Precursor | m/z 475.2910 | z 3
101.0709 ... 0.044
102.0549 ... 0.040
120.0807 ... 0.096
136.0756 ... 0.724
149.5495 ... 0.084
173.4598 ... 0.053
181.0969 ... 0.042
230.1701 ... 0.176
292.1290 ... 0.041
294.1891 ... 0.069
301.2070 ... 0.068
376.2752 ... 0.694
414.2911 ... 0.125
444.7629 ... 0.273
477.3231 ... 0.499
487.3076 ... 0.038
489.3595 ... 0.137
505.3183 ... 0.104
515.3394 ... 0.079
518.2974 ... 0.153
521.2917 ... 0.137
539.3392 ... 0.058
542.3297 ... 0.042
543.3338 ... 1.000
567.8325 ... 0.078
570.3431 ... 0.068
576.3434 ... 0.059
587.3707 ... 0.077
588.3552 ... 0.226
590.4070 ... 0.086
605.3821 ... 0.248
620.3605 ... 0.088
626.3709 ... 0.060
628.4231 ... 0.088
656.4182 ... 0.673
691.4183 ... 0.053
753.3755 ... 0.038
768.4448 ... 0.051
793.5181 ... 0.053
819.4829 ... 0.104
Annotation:
ion	m/z
immonium Q	101.0709
immonium E	102.0549
immonium Y	136.0756
cleaved tag	230.1701
internal YQ	292.1290
y3-H2O 2+	294.1891
b1	301.2070
y1	376.2752
b2	414.2911
y2	477.3231
a3	515.3394
b3	543.3338
y3-H2O	587.3707
y3-NH3	588.3552
y3	605.3821
a4	628.4231
b4	656.4182
y4	768.4448
b5	819.4829
Possible peptides:
1. [TMT6plex]-ALEIYQTK[TMT6plex] (prob. 0.99)
Formula: C60[13C]8H112N12[15N]2O18
Theoretical neutral mass: 1422.8488 Da
Intensity explained: 74%
Bonds covered: 7 of 7
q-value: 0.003
Protein's organism: Homo sapiens
Precursor neutral mass: 1422.851 Da
Stretches of unproven order: none

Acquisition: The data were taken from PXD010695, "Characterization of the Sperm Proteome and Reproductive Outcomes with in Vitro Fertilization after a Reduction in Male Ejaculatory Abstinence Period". The sample was obtained from Homo sapiens. Experimental condition: material: sperm from semen; clinical group: normal. The proteins had been digested by trypsin. Data were collected with HCD fragmentation on Orbitrap Fusion.